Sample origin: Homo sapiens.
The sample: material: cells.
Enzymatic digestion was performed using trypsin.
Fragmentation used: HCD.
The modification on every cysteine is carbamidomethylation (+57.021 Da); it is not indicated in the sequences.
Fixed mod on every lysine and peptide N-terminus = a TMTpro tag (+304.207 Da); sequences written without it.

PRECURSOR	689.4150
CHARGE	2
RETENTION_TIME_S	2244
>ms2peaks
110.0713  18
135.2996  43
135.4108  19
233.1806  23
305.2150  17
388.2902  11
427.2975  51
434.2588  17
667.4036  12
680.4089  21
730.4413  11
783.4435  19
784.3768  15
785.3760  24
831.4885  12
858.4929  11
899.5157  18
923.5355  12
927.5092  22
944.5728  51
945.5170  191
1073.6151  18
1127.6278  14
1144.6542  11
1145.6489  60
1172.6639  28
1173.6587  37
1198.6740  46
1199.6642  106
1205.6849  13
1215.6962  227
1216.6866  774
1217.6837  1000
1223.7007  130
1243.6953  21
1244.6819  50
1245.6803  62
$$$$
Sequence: unknown
Observed mass: 1376.815 Da